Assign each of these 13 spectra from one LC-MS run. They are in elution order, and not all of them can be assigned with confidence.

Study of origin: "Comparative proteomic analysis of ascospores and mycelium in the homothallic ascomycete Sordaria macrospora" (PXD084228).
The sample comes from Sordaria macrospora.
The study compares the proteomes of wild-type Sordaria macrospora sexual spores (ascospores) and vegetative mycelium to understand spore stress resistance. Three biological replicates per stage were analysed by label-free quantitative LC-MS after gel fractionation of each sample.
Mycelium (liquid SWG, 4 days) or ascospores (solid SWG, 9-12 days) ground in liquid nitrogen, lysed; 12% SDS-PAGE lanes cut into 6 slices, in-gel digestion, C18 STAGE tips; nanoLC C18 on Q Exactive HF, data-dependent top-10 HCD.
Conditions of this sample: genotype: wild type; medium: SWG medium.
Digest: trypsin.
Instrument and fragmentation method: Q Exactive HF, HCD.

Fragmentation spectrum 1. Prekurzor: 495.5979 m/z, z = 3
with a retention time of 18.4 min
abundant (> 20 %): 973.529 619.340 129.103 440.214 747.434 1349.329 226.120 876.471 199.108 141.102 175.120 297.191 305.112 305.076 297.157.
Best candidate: APGAVDPEKTETLR isolated at M+1, 99%
Annotation: 175.120 (y_1), 619.340 (y_5), 747.434 (y_6), 876.471 (y_7), 973.529 (y_8), 226.120 (b_3), 297.157 (b_4), 141.102 (a_2), 440.214 (int. PGAVD)

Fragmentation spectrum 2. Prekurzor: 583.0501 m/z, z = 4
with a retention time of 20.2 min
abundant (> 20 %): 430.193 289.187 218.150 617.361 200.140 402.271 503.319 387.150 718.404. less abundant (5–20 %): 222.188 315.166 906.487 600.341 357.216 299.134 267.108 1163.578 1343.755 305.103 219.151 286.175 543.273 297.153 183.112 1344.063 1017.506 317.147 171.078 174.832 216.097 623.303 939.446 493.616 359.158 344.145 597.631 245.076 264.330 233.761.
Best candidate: AKDDIKDEIHEQSTTNTLAAK isolated at M+1, 99%
Annotation: 218.150 (y_2), 289.187 (y_3), 402.271 (y_4), 503.319 (y_5), 617.361 (y_6), 718.404 (y_7), 906.487 (y_9), 1163.578 (y_11), 200.140 (b_2), 315.166 (b_3), 430.193 (b_4), 543.273 (b_5), 600.341 (y_6-NH3), 183.112 (b_2-NH3), 297.153 (b_3-H2O), 216.097 (int. QS), 245.076 (int. DE), 267.108 (int. HE), 286.175 (int. TLA), 299.134 (int. QST-H2O), 317.147 (int. QST), 344.145 (int. DDI), 357.216 (int. DIK), 359.158 (int. KDD), 219.151 (y_2 13C)

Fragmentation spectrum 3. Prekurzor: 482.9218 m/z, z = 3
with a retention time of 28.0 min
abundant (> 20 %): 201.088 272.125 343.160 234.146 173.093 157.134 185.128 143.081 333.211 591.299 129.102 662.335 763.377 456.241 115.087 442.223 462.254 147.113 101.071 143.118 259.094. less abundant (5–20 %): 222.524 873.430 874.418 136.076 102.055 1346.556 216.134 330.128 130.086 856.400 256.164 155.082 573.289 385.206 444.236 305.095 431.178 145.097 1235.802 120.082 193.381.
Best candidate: IAAEAVQTAEEVSK isolated at M+1, 99%
Annotation: 147.113 (y_1), 234.146 (y_2), 333.211 (y_3), 462.254 (y_4), 591.299 (y_5), 662.335 (y_6), 763.377 (y_7), 185.128 (b_2), 256.164 (b_3), 385.206 (b_4), 456.241 (b_5), 129.102 (y_1-H2O), 130.086 (y_1-NH3), 216.134 (y_2-H2O), 573.289 (y_5-H2O), 873.430 (y_8-H2O), 874.418 (y_8-NH3), 157.134 (a_2), 115.087 (int. AA-CO), 143.081 (int. AA), 145.097 (int. TA-CO), 155.082 (int. TA-H2O), 173.093 (int. TA), 201.088 (int. AE), 272.125 (int. AAE), 330.128 (int. AEE), 343.160 (int. AAEA), 431.178 (int. TAEE), 101.071 (imm Q), 102.055 (imm E)

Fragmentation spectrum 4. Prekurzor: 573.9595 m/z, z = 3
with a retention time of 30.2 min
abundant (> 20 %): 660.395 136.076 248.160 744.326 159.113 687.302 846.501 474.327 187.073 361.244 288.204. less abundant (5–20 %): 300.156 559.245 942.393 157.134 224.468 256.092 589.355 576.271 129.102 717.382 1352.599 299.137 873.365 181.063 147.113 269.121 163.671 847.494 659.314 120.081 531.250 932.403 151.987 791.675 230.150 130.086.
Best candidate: ERESGQGESVADLLTK isolated at M+1, 99%
Annotation: 147.113 (y_1), 248.160 (y_2), 361.244 (y_3), 474.327 (y_4), 589.355 (y_5), 660.395 (y_6), 846.501 (y_8), 559.245 (b_5), 687.302 (b_6), 744.326 (b_7), 873.365 (b_8), 129.102 (y_1-H2O), 130.086 (y_1-NH3), 230.150 (y_2-H2O), 269.121 (b_2-NH3), 942.393 (b_9-H2O), 531.250 (a_5), 659.314 (a_6), 187.073 (int. GE), 300.156 (int. ADL)

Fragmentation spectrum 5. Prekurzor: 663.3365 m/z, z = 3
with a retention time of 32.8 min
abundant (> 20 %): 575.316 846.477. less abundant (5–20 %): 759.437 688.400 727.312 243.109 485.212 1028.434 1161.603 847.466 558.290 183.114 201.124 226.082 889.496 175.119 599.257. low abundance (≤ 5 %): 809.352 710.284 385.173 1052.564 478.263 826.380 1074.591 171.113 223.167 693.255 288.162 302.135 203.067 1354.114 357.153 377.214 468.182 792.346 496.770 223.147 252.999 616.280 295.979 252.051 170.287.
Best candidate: NQNQNQVSDLSAIPTTTR isolated at M+1, 99%
Annotation: 175.119 (y_1), 377.214 (y_3), 478.263 (y_4), 575.316 (y_5), 288.162 (y_5++), 688.400 (y_6), 759.437 (y_7), 846.477 (y_8), 1074.591 (y_10), 1161.603 (y_11), 243.109 (b_2), 357.153 (b_3), 485.212 (b_4), 599.257 (b_5), 727.312 (b_6), 826.380 (b_7), 1028.434 (b_9), 558.290 (y_5-NH3), 226.082 (b_2-NH3), 468.182 (b_4-NH3), 710.284 (b_6-NH3), 809.352 (b_7-NH3), 183.114 (int. LS-H2O), 201.124 (int. LS), 203.067 (int. SD), 302.135 (int. VSD)

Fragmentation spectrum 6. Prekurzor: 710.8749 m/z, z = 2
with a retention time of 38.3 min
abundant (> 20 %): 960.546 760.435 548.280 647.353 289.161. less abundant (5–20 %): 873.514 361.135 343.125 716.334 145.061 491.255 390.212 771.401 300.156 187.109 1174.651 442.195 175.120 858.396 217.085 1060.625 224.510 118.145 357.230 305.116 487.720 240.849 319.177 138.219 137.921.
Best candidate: GSTDVSIIVGTASGR isolated at M+1, 99%
Annotation: 175.120 (y_1), 319.177 (y_3), 390.212 (y_4), 491.255 (y_5), 548.280 (y_6), 647.353 (y_7), 760.435 (y_8), 873.514 (y_9), 960.546 (y_10), 1174.651 (y_12), 145.061 (b_2), 361.135 (b_4), 343.125 (b_4-H2O), 442.195 (b_5-H2O), 187.109 (int. VS), 217.085 (int. TD)

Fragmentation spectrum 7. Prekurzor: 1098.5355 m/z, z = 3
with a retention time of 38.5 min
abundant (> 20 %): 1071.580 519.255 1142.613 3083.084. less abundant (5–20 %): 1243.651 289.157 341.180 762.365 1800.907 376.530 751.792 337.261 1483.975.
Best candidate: TTSQPGNYNTLASGTPSGVDTTAPVIKDTENR isolated at M+1, 30% / TTSQPGN[Deamidated]YNTLASGTPSGVDTTAPVIKDTENR, 10% / TTSQPGNYN[Deamidated]TLASGTPSGVDTTAPVIKDTENR, 10% / something else, 50%
Deamidation and a 13C precursor both add about 1 Da.
Annotation for the leading candidate: 289.157 (y_2), 519.255 (y_4), 762.365 (y_6), 1071.580 (y_9), 1142.613 (y_10), 1243.651 (y_11), 341.180 (int. PSGV)

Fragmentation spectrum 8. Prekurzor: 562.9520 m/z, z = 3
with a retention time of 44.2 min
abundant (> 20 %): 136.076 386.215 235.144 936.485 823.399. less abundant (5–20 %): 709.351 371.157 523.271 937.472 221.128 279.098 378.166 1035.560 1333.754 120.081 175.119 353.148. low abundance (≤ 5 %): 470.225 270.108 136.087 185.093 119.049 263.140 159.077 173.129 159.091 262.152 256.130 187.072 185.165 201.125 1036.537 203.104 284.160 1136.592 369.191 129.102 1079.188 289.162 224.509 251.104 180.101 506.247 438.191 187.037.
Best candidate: VYDATTVLNWHPGGR isolated at M+1, 99%
Annotation: 175.119 (y_1), 289.162 (y_3), 386.215 (y_4), 523.271 (y_5), 709.351 (y_6), 823.399 (y_7), 936.485 (y_8), 1035.560 (y_9), 1136.592 (y_10), 263.140 (b_2), 378.166 (b_3), 369.191 (y_4-NH3), 506.247 (y_5-NH3), 235.144 (a_2), 159.077 (int. DA-CO), 173.129 (int. TV-CO), 185.093 (int. TT-H2O), 187.072 (int. DA), 201.125 (int. TV), 203.104 (int. TT), 251.104 (int. YD-CO), 279.098 (int. YD), 438.191 (int. NWH), 136.076 (imm Y), 159.091 (imm W)

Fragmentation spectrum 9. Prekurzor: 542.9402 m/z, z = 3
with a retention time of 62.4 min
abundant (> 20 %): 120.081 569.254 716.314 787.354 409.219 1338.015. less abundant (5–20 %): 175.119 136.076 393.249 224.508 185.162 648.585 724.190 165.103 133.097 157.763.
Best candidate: EPVIDTALAFC[Carbamidomethyl]YAR isolated at M+1, 90%
Annotation: 175.119 (y_1), 409.219 (y_3), 569.254 (y_4), 716.314 (y_5), 787.354 (y_6), 120.081 (imm F), 136.076 (imm Y)

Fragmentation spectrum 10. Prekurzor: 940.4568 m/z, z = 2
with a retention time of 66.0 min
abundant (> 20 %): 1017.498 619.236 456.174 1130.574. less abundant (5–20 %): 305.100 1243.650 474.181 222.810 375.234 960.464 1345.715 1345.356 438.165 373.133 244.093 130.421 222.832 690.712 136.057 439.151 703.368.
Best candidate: [Formyl]-SQETYLLGGAENVDSLR, 85% / something else, 15%
Annotation: 375.234 (y_3), 703.368 (y_6), 960.464 (y_9), 1017.498 (y_10), 1130.574 (y_11), 1243.650 (y_12), 244.093 (b_2), 373.133 (b_3), 474.181 (b_4), 456.174 (b_4-H2O), 619.236 (b_5-H2O)

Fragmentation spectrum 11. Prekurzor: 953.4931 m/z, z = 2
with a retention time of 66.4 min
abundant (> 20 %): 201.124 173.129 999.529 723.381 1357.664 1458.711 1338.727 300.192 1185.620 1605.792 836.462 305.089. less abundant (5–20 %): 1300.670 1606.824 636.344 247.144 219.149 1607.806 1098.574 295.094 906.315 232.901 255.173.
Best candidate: TVVFTGDSVYLSALNYR isolated at M+1, 99%
Annotation: 636.344 (y_5), 723.381 (y_6), 836.462 (y_7), 999.529 (y_8), 1098.574 (y_9), 1185.620 (y_10), 1300.670 (y_11), 1357.664 (y_12), 1458.711 (y_13), 1605.792 (y_14), 201.124 (b_2), 300.192 (b_3), 173.129 (a_2), 219.149 (int. VF-CO), 247.144 (int. VF)

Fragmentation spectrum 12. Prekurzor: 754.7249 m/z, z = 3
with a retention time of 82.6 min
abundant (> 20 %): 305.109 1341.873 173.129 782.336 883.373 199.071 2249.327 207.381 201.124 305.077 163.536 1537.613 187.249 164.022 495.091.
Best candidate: SIILALLPGLEEETSEDFER isolated at M+1, 60% / something else, 40%
Annotation: 782.336 (y_6), 883.373 (y_7), 201.124 (b_2), 173.129 (a_2)

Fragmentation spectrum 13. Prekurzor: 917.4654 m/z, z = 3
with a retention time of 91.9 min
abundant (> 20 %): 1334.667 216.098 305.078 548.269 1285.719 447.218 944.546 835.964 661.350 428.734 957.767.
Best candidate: SQSTDPDYSLAWLGQGVVALLTGNEK isolated at M+1, 60% / something else, 40%
Annotation: 447.218 (y_4), 548.269 (y_5), 661.350 (y_6), 944.546 (y_9), 1285.719 (y_13), 216.098 (b_2)